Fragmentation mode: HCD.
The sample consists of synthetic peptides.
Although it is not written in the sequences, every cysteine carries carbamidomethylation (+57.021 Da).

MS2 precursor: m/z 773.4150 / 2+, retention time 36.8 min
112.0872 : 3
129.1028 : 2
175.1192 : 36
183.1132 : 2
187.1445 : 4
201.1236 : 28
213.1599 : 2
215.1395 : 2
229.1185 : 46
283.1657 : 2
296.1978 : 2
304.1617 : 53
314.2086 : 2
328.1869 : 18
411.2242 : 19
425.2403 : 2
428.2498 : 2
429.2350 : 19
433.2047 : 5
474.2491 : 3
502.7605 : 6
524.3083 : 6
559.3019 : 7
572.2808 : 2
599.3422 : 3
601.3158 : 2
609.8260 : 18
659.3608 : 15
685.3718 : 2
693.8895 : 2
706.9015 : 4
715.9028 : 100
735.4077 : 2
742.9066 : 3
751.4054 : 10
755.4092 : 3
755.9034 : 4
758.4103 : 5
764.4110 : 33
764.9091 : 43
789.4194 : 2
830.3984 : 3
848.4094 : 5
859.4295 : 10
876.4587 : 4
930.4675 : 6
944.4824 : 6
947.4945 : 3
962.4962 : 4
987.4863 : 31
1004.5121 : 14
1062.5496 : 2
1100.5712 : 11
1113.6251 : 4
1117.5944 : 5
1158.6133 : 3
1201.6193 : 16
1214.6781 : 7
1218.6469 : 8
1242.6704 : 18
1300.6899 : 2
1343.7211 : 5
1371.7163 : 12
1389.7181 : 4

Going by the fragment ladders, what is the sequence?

A precursor at m/z 773.4150 with charge 2+ means a neutral mass of 1544.815 Da.

Reading from the C-terminal end, the y series starts at water plus a proton (19.018):
y1 175.1192: +156.1014 = R
y2 304.1617: +129.0425 = E
y3 433.2047: +129.0430 = E
y 789.4194: +356.2147 = unidentified residues
y 876.4587: +87.0393 = S
y 947.4945: +71.0358 = A
y 1004.5121: +57.0176 = G
y 1117.5944: +113.0823 = L/I
y 1218.6469: +101.0525 = T
End of the y ladder to MH+: 327.18 = unidentified residues

We read the b series from the N-terminus, starting from a proton (1.007):
b2 229.1185: +228.1112 = possibly D + L/I, or E + V, or M + P (order not shown)
b3 328.1869: +99.0684 = V
b4 429.2350: +101.0481 = T
b6 599.3422: +170.1072 = possibly A + V, or G + L/I (order not shown)
b 1113.6251: +514.2829 = unidentified residues
b 1242.6704: +129.0453 = E
b 1371.7163: +129.0459 = E
Whole peptide (MH+, less water) minus the last b ion: 156.10 = R

Together the steps give <228.1112>VTLGAS<356.2147>EER, with each open stretch written as its mass. L = Leu or Ile.

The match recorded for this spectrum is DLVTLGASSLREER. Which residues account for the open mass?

228.1112: DL, 228.111 by calculation
356.2147: SLR, 356.217 by calculation
The whole peptide comes to 1544.816 Da, against 1544.815 measured.

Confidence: 99%
Assigned peaks:
mz,ion
175.1192,y1
304.1617,y2
433.2047,y3
789.4194,y6
876.4587,y7
947.4945,y8
474.2491,y8^2
1004.5121,y9
502.7605,y9^2
1117.5944,y10
559.3019,y10^2
1218.6469,y11
609.8260,y11^2
659.3608,y12^2
715.9028,y13^2
229.1185,b2
328.1869,b3
429.2350,b4
599.3422,b6
1113.6251,b11
1242.6704,b12
1371.7163,b13
572.2808,y4-17
859.4295,y7-17
930.4675,y8-17
987.4863,y9-17
1100.5712,y10-17
1201.6193,y11-17
601.3158,y11-17^2
1300.6899,y12-17
706.9015,y13-18^2
411.2242,b4-18
524.3083,b5-18
201.1236,a2
1214.6781,a12
1343.7211,a13
764.4110,parent-18^2
764.9091,parent-17^2
187.1445,internal TL-28
213.1599,internal LV
215.1395,internal TL
296.1978,internal LVT-18
314.2086,internal LVT
112.0872,Imm-R-17